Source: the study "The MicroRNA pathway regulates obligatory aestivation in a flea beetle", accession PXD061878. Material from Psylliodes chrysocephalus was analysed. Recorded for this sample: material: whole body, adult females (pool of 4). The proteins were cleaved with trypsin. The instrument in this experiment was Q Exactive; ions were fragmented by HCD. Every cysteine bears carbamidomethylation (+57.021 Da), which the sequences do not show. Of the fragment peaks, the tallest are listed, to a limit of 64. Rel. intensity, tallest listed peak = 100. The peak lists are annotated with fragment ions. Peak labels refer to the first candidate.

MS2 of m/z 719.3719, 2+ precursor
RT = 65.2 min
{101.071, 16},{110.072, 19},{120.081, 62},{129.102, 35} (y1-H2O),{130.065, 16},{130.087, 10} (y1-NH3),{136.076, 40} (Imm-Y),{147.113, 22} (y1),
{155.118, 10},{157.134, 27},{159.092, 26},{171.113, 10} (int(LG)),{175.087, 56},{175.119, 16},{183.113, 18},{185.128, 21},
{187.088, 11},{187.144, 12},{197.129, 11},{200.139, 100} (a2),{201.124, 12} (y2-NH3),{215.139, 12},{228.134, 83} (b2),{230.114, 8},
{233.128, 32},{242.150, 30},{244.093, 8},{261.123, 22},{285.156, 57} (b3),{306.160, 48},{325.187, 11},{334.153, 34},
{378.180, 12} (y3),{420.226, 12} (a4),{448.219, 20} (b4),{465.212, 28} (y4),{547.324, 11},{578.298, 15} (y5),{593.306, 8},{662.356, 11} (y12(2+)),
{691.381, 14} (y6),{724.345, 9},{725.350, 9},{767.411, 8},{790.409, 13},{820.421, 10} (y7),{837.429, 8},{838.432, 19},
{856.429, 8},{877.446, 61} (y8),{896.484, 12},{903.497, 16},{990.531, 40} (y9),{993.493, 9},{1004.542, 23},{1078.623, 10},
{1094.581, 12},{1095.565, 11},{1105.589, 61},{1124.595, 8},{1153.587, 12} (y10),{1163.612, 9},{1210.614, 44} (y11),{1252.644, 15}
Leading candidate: NLGYIGELLSCAK
How sure: 99%
Share of listed intensity explained: 45%; Bonds covered: 11 of 12; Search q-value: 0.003; Protein match: Aldehyde dehydrogenase (PSYICH_LOCUS2179, A0A9P0CL74); Protein positions: 434-446; Species: Psylliodes chrysocephalus